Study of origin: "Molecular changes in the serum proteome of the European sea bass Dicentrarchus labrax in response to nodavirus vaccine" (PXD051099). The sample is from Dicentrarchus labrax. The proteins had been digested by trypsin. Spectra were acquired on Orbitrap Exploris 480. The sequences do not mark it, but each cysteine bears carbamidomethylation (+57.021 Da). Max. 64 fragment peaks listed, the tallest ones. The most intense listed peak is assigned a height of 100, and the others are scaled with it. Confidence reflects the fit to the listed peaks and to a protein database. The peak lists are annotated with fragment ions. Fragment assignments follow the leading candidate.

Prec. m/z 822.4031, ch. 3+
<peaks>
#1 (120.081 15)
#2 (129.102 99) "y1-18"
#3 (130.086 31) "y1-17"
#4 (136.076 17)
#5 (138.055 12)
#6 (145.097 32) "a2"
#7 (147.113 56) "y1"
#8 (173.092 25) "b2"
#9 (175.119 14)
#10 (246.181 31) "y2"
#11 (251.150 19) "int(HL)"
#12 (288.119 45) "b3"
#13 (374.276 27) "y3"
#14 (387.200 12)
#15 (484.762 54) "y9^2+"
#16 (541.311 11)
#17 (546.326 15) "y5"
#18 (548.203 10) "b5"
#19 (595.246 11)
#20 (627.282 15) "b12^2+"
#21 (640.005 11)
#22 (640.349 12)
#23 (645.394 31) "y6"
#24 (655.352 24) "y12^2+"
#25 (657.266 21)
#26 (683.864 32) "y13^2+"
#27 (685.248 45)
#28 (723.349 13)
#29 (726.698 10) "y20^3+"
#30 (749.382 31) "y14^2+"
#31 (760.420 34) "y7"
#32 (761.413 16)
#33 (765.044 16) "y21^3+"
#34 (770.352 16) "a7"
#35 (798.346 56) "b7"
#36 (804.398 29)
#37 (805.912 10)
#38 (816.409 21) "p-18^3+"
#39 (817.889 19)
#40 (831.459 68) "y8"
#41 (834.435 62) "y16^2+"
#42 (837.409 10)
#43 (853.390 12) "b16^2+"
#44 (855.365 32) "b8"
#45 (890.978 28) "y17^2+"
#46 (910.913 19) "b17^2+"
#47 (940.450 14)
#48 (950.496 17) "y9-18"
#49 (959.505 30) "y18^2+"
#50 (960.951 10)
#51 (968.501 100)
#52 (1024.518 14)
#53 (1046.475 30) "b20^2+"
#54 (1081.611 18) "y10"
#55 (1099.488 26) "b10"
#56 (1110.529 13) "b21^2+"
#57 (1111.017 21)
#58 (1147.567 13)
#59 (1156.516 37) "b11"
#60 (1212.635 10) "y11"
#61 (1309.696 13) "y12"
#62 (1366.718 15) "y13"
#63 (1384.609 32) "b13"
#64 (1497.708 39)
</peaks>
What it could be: {"TADMEHLGIMGPMIHADVGDKVK": "high"}
PTMs: none | Monoisotopic mass: 2464.1913 Da | Intensity explained: 71% | From protein: Hephaestin (cp, A0A8C4EIT7) | Organism: Dicentrarchus labrax